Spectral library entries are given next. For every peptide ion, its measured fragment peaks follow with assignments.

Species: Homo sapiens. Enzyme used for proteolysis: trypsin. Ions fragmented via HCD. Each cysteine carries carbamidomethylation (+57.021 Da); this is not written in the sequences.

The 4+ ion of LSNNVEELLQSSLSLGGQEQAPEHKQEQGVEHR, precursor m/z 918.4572
<peaks>
101.071/106 [immonium Q],
173.128/122 [a2],
175.119/145 [y1],
198.087/55 [QS-H2O internal],
201.123/131 [b2],
216.097/52 [QS internal],
229.093/102 [NN internal],
242.149/115 [LQ internal],
259.089/67,
270.144/60,
312.178/177 [y2],
372.179/81 [EEL internal],
412.182/73 [b4-NH3],
415.192/73 [SNNV internal],
429.207/106 [b4],
441.218/53 [y3],
483.256/70,
500.284/77 [a5],
506.768/83,
511.248/120 [b5-NH3],
528.278/221 [b5],
597.305/55 [y5],
624.313/68 [y10(2+)],
640.301/66 [b6-NH3],
657.320/60 [b6],
680.895/70,
681.991/64 [y18(3+)],
682.321/91 [y18(3+)+i],
719.683/60 [y19(3+)],
725.369/66 [y6],
737.361/279 [y12(2+)],
769.339/81 [b7-NH3],
772.880/145 [y13(2+)],
786.364/129 [b7],
828.402/97 [y14-NH3(2+)],
836.908/74 [y14(2+)],
844.408/55 [y23(3+)],
854.415/68 [y7],
881.431/129 [b8-H2O],
882.422/140 [b8-NH3],
899.444/196 [b8],
901.434/156 [y15(2+)],
965.459/79 [y16(2+)],
982.468/83 [y8],
993.972/286 [y17(2+)],
995.494/95 [b9-NH3],
1012.529/105 [b9],
1013.517/70,
1013.974/96 [y18-NH3(2+)],
1022.482/1000 [y18(2+)],
1048.522/56 [y28(3+)],
1079.024/292 [y19(2+)],
1114.029/74 [y20-NH3(2+)],
1122.540/580 [y20(2+)],
1138.029/86,
1138.524/224,
1140.581/59 [b10],
1179.084/179 [y21(2+)],
1222.603/143 [y22(2+)],
1247.625/58 [y10],
1266.122/266 [y23(2+)],
1321.638/83 [y24-NH3(2+)],
1330.155/81 [y24(2+)],
1473.713/94 [y12]
</peaks>
Estimated confidence: 99%

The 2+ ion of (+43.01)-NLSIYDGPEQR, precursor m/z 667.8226
<peaks>
101.072/43 [immonium Q],
110.072/402,
115.051/271,
120.081/36,
127.087/40,
129.103/88,
130.061/48 [a1],
130.087/56,
136.076/109 [immonium Y],
147.114/80,
158.057/639 [b1],
166.737/30,
171.113/33,
173.129/99 [LS-CO internal],
175.120/128 [y1],
183.114/35 [LS-H2O internal],
200.140/54,
201.124/49 [LS internal],
215.140/35,
223.156/79,
226.119/66,
228.134/45,
229.016/47,
240.136/35,
243.146/78 [a2],
251.151/121,
258.145/52,
270.145/55,
271.141/330 [b2],
275.172/30,
280.129/30,
284.126/30 [GPE internal],
296.199/33,
297.157/88,
303.179/185 [y2],
313.151/48,
323.136/203,
340.163/627 [b3-H2O],
352.200/75,
358.174/128 [b3],
367.210/73,
378.179/29,
395.205/369,
435.237/45,
447.258/98,
453.248/80 [b4-H2O],
480.295/35,
508.292/75,
512.249/36 [y4-NH3],
529.276/73 [y4],
535.288/45,
569.269/43 [y5-NH3],
586.297/1000 [y5],
643.381/119,
684.306/30,
701.325/253 [y6],
827.468/324,
846.376/61 [y7-H2O],
847.368/42 [y7-NH3],
864.389/628 [y7],
940.547/75,
977.474/181 [y8],
1064.507/336 [y9],
1177.598/34 [y10]
</peaks>
Estimated confidence: 99%

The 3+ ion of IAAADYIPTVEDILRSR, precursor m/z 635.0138
<peaks>
110.072/94,
111.226/61,
115.087/79 [AA-CO internal],
120.081/229,
125.783/31,
128.463/42,
129.102/213,
130.086/103,
136.076/379 [immonium Y],
143.081/97 [AA internal],
147.112/91,
152.034/62,
157.134/579 [a2],
175.119/114 [y1],
183.113/50,
183.148/86 [IP-CO internal],
185.128/713 [b2],
185.164/44,
186.122/49,
187.144/47,
200.138/93,
211.144/88 [IP internal],
215.137/53,
226.154/48,
249.159/93,
251.101/86 [DY-CO internal],
255.019/50,
256.164/202 [b3],
258.107/103 [AAD internal],
279.096/56 [DY internal],
284.008/212,
297.028/50,
299.206/63,
299.565/47,
313.024/106,
322.713/206 [y5(2+)],
350.135/70 [ADY internal],
364.124/60,
393.173/71,
421.173/98 [AADY internal],
542.247/102 [PTVED internal],
593.331/1000 [y10(2+)],
644.424/133 [y5],
649.875/273 [y11(2+)],
731.407/516 [y12(2+)],
781.910/70,
788.915/221 [y13(2+)],
789.418/431,
801.353/123,
824.439/295 [y14(2+)],
859.958/453 [y15(2+)],
890.475/247,
895.476/302 [y16(2+)],
900.425/93,
1363.231/76
</peaks>
Estimated confidence: 99%